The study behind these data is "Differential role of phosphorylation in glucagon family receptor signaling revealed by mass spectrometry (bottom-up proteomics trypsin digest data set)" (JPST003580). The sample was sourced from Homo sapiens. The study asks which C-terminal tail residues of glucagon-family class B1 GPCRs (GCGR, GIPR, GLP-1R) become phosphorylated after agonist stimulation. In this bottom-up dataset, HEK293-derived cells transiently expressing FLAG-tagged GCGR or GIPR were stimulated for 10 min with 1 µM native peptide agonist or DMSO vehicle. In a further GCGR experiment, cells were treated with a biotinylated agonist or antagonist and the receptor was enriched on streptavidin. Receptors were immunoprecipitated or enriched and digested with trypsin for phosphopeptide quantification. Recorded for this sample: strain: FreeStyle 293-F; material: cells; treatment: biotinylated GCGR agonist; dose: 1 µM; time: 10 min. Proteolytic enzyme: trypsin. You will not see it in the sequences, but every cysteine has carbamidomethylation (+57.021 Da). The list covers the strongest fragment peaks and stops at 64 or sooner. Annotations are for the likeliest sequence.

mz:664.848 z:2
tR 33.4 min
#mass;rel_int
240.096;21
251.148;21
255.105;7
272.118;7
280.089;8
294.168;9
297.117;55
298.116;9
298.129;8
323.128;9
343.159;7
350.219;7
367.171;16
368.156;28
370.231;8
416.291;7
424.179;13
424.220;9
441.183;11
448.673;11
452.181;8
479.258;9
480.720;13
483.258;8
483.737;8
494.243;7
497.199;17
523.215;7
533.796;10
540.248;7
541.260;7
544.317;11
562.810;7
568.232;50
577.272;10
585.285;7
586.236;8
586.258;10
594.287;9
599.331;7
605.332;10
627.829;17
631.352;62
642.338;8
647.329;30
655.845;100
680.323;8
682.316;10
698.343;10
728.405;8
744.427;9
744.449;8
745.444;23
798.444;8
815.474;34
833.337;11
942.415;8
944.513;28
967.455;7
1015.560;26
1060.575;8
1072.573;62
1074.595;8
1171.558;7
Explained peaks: none made
Match: unknown